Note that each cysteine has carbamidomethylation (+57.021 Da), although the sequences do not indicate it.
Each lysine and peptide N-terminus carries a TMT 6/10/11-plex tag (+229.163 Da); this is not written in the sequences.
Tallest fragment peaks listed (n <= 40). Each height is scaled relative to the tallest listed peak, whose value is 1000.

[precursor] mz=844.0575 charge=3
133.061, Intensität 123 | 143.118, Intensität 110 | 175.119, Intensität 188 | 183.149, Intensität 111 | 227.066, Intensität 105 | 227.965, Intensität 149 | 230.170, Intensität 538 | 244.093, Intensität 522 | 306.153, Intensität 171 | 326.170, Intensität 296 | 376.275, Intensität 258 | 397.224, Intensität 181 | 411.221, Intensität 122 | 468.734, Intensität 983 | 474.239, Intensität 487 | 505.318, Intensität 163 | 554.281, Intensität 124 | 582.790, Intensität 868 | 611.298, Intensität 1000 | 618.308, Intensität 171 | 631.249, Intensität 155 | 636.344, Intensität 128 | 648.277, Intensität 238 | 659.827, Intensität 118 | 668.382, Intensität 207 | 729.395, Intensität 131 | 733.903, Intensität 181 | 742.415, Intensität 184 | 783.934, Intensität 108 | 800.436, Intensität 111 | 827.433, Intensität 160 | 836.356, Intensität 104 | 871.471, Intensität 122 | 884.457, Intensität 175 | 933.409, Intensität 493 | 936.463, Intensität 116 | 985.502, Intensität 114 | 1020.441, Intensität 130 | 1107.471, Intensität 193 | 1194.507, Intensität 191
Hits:
* EDHPLDLDATSSSPSTPCSER [99%]
Calculated mass: 2529.1492 Da; Intensity explained: 67%
Interpreted peaks: 175.119 = y1 | 230.170 = whole tag | 306.153 = b3 2+ | 326.170 = internal PLD | 411.221 = b5 2+ | 468.734 = b6 2+ | 474.239 = b2 | 554.281 = internal PLDLD | 582.790 = b8 2+ | 611.298 = b3 | 618.308 = b9 2+ | 631.249 = y5-NH3 | 648.277 = y5 | 659.827 = b10-H2O 2+ | 836.356 = y7 | 933.409 = y8 | 936.463 = b6 | 1020.441 = y9 | 1107.471 = y10 | 1194.507 = y11

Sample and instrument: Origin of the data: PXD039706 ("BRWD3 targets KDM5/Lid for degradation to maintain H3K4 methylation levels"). The sample was obtained from Drosophila melanogaster. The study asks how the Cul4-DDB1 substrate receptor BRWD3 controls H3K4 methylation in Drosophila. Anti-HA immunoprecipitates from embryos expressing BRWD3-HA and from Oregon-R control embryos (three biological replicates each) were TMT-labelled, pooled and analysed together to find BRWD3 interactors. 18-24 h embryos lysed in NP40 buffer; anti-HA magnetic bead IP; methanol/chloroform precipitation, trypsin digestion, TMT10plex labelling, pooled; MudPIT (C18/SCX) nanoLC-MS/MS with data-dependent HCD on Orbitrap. Conditions of this sample: material: embryos; time: 18-24 h after egg laying; extract: anti-HA immunoprecipitation; mixed conditions: BRWD3-HA IP and Oregon-R control IP, 3 replicates each. The protease here was trypsin. MS2 spectra: HCD, acquired on Orbitrap Fusion.